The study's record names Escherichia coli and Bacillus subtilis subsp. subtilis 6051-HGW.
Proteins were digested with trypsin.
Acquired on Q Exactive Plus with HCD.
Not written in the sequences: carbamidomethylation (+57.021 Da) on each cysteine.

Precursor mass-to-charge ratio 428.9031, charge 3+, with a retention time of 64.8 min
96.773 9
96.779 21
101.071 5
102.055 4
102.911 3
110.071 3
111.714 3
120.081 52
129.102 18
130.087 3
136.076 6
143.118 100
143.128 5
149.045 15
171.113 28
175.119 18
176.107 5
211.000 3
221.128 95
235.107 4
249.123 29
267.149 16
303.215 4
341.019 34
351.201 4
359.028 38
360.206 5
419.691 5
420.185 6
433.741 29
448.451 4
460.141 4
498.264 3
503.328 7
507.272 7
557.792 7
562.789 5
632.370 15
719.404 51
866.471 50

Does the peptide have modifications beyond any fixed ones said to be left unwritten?
None to report.

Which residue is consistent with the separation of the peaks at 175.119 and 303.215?
Observed difference: 128.096. Matching residue: lysine (K). Residue mass: 128.095.

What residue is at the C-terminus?
Arginine (R).

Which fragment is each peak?
y1 +R at 175.119; y2 +K at 303.215; y4 +SL at 503.328; y5 +E at 632.370; y6 +S at 719.404; y6++ at 360.206; y7 +F at 866.471; y7++ at 433.741; y8++ +F at 507.272; y9++ +T at 557.792; b2 +AV at 171.113; y6-H2O++ at 351.201; y8-H2O++ at 498.264; a2 at 143.118; internal-TF-CO at 221.128; internal-FS at 235.107; internal-TF at 249.123; Imm-E at 102.055; Imm-F at 120.081

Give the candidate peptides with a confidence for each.
#1 AVTFFSESLKR	confident

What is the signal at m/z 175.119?
The ion y1 gives the peak at m/z 175.119; it corresponds to the last residue (R), charge 1+.